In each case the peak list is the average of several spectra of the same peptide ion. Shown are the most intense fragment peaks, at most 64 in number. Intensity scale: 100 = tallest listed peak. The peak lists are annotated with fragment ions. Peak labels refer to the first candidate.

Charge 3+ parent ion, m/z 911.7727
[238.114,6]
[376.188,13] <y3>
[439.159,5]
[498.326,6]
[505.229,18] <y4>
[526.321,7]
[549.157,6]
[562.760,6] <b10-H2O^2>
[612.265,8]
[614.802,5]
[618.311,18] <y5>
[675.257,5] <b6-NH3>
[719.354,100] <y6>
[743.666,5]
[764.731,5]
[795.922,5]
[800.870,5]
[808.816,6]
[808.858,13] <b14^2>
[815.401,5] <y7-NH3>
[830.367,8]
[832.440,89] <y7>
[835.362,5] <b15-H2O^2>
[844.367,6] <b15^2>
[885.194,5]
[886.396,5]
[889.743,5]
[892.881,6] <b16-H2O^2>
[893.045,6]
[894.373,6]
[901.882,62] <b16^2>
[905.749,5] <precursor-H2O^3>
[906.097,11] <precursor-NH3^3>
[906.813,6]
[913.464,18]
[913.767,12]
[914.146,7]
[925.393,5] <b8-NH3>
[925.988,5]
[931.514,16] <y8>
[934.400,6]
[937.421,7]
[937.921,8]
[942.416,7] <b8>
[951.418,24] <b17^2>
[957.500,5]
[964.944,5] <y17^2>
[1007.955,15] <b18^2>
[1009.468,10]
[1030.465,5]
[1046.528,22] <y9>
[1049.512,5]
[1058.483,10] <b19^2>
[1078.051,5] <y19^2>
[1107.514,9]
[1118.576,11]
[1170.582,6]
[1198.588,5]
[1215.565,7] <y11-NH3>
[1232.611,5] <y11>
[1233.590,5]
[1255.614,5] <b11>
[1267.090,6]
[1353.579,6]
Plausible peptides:
  SN[Deamidated]FNDIIHSIIDMDADVITIENSR 65%
  SNFN[Deamidated]DIIHSIIDMDADVITIENSR 35%
Positional isomers that this scan does not fully resolve.

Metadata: Sample source (organism): Zea mays. Acquired with CID fragmentation.